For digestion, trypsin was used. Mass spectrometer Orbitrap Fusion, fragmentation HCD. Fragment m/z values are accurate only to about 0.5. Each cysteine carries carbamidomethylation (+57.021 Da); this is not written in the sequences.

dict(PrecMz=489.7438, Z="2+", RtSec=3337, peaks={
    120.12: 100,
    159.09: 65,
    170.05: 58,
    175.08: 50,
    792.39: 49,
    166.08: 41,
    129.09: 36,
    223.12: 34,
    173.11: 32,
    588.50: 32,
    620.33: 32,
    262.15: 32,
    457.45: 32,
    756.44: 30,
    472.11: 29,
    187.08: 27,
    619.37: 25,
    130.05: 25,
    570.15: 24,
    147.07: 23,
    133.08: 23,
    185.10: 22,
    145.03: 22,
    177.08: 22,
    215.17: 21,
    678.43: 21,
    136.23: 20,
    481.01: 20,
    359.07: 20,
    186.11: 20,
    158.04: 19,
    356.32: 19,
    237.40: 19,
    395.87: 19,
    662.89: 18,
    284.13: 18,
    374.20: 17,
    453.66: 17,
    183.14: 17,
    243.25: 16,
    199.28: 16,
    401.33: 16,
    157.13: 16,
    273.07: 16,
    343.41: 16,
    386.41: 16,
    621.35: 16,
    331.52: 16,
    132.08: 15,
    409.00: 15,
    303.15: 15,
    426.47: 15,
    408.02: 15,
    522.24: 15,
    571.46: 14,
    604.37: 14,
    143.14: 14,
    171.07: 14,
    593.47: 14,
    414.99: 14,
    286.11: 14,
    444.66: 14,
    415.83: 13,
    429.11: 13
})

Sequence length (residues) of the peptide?
8 amino acid residues.

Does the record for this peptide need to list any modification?
No modification to report.

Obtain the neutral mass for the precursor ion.
Evaluating 2 × (m/z − 1.00728) gives 977.473 Da.

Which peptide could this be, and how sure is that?
  WNRIGEGF	0.99

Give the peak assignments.
166.08 y1; 223.12 y2; 522.24 y5; 678.43 y6; 792.39 y7; 756.44 b6; 284.13 b2-NH3; 273.07 a2; 481.01 parent-H2O^2; 120.12 imm. F